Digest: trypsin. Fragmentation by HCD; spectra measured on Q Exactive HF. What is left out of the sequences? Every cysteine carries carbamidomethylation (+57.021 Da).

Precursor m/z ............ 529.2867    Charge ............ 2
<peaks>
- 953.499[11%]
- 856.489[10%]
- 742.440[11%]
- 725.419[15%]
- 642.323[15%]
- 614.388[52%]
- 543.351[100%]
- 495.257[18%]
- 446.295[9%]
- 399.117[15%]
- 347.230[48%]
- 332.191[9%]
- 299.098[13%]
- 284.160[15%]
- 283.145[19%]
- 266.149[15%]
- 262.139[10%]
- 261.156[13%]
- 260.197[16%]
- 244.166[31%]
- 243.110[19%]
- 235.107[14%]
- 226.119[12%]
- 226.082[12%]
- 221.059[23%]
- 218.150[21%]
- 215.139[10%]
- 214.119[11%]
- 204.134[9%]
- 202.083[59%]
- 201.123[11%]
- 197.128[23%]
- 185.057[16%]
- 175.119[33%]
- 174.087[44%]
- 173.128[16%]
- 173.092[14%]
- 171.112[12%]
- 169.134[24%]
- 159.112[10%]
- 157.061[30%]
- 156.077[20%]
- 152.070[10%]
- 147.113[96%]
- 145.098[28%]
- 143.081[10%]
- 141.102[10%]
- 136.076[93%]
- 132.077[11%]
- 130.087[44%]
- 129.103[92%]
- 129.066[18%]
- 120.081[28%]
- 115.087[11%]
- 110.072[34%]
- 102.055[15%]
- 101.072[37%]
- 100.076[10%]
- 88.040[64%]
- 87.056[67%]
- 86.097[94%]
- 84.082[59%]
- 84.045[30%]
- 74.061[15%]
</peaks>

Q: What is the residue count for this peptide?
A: The peptide is 10 residues long.

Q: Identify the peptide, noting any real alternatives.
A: NSNQAPVSLK 0.99

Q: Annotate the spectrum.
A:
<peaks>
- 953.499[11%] ?
- 856.489[10%] y8
- 742.440[11%] y7
- 725.419[15%] y7-NH3
- 642.323[15%] ?
- 614.388[52%] y6
- 543.351[100%] y5
- 495.257[18%] ?
- 446.295[9%] y4
- 399.117[15%] ?
- 347.230[48%] y3
- 332.191[9%] ?
- 299.098[13%] b3-NH3
- 284.160[15%] PVS internal
- 283.145[19%] ?
- 266.149[15%] PVS-H2O internal
- 262.139[10%] ?
- 261.156[13%] ?
- 260.197[16%] y2
- 244.166[31%] ?
- 243.110[19%] ?
- 235.107[14%] ?
- 226.119[12%] ?
- 226.082[12%] ?
- 221.059[23%] ?
- 218.150[21%] ?
- 215.139[10%] ?
- 214.119[11%] ?
- 204.134[9%] ?
- 202.083[59%] b2
- 201.123[11%] ?
- 197.128[23%] ?
- 185.057[16%] b2-NH3
- 175.119[33%] ?
- 174.087[44%] a2
- 173.128[16%] ?
- 173.092[14%] ?
- 171.112[12%] ?
- 169.134[24%] ?
- 159.112[10%] ?
- 157.061[30%] ?
- 156.077[20%] ?
- 152.070[10%] ?
- 147.113[96%] y1
- 145.098[28%] ?
- 143.081[10%] ?
- 141.102[10%] ?
- 136.076[93%] ?
- 132.077[11%] ?
- 130.087[44%] y1-NH3
- 129.103[92%] y1-H2O
- 129.066[18%] ?
- 120.081[28%] ?
- 115.087[11%] ?
- 110.072[34%] ?
- 102.055[15%] ?
- 101.072[37%] immonium Q
- 100.076[10%] ?
- 88.040[64%] ?
- 87.056[67%] a1
- 86.097[94%] immonium L/I
- 84.082[59%] immonium K-NH3
- 84.045[30%] immonium Q-NH3
- 74.061[15%] ?
</peaks>

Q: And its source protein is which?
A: DUF1014-domain-containing protein (CELE_Y41D4B.11, Q95Y11, Caenorhabditis elegans), residues 36 to 45.